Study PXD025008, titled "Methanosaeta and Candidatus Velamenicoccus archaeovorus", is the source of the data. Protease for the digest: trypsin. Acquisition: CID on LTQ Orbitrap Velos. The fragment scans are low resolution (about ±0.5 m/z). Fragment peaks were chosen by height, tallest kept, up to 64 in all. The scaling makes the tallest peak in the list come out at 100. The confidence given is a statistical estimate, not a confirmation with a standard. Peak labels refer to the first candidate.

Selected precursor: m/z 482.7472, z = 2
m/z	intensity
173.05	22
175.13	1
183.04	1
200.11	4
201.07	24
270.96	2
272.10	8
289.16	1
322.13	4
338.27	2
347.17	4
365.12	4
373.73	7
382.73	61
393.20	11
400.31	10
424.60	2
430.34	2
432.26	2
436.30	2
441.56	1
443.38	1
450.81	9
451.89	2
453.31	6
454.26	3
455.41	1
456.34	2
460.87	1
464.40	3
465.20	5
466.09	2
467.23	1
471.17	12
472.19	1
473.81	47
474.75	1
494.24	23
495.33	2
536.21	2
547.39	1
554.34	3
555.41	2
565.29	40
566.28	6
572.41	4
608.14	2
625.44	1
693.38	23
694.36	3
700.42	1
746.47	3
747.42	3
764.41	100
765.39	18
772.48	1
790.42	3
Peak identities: y2 = 322.13, y3 = 393.20, y4 = 494.24, y5 = 565.29, y6 = 693.38, y6++ = 347.17, y7 = 764.41, y7++ = 382.73, y8++ = 432.26, b2 = 201.07, b3 = 272.10, b4 = 400.31, b5 = 471.17, b6 = 572.41, b8 = 790.42, y7-H2O = 746.47, y7-NH3 = 747.42, b5-H2O = 453.31, b6-H2O = 554.34, a2 = 173.05, p-H2O++ = 473.81, b5 isotope = 472.19, y4 isotope = 495.33, y5 isotope = 566.28, y6 isotope = 694.36, y7 isotope = 765.39
Best candidate: TVAQATAM[Oxidation]R
Estimated confidence: 0.99
Alternative assignments: none found
Chemical formula: C38H69N13O14S; Precursor error: -1.0 ppm